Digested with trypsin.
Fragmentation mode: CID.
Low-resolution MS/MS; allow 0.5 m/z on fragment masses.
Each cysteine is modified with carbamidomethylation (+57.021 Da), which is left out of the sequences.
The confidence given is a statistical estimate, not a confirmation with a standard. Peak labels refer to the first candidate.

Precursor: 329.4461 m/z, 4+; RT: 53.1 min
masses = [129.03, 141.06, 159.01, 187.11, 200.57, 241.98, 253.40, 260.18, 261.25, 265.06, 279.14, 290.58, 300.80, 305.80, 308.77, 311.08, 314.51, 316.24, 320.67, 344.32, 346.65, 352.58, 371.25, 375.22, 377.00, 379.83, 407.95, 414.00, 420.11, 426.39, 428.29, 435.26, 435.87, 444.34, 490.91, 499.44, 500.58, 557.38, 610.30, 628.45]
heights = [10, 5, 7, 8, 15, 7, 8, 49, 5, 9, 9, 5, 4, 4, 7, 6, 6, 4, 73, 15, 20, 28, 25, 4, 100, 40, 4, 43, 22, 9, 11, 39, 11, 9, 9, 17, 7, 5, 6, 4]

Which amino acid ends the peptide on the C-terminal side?
Lysine, symbol K.

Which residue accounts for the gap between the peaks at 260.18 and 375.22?
The gap comes to 115.04. The residue that fits is aspartate (D), residue mass 115.03.

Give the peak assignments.
y2 260.18 | y3 375.22 | y6(2+) 344.32 | y7(2+) 379.83 | y8(2+) 444.34 | y10(3+) 377.00 | y11(3+) 420.11 | b2 187.11 | b4 428.29 | b5 557.38 | b5(2+) 279.14 | b6 628.45 | y1-H2O 129.03 | b6-H2O 610.30 | a2 159.01

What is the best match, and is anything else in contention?
GEKLEAAIKDLK, confident, 99%

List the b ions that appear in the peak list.
b2, b4, b5 and b6.

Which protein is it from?
Phosphoglycerate kinase (pgk, A6QF82), residues 97 to 108.

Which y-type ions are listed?
y2, y3, y6, y7, y8, y10 and y11.